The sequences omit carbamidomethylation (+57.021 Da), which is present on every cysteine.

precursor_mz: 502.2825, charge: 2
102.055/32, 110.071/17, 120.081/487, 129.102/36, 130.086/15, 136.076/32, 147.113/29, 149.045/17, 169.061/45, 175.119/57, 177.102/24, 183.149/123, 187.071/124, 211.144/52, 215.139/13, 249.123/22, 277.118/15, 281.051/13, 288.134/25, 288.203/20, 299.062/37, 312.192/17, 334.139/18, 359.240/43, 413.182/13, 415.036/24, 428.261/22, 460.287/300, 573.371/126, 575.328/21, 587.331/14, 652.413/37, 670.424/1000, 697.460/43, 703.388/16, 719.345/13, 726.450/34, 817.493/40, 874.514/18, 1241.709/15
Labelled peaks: a1 = 102.055, imm F = 120.081, b2-H2O = 169.061, y1 = 175.119, int(PI-CO) = 183.149, b2 = 187.071, int(PI) = 211.144, int(IT) = 215.139, y2 = 288.203, int(PIT) = 312.192, b3 = 334.139, y3 = 359.240, b4-H2O = 413.182, y4 = 460.287, y5 = 573.371, y6-H2O = 652.413, y6 = 670.424, y7 = 817.493, y8 = 874.514
Match: EGFPITAIR (confident, 99%)
PTMs: none | Precursor mass error: +0.6 ppm | Share of listed intensity explained: 84% | Precursor neutral mass: 1002.550 Da | Stretches of unproven order: none

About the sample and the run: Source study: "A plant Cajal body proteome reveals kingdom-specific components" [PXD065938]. Source species: Nicotiana benthamiana. Recorded for this sample: material: leaf nuclear fractions and isolated Cajal bodies; extract: fluorescence-activated sorted nuclei and particles, crosslink reversed; method: label-free, Orbitrap Exploris 480, top20 HCD; pooled peak list. Protease: trypsin. Fragments with a clear isotope pattern were recalculated as singly charged ions.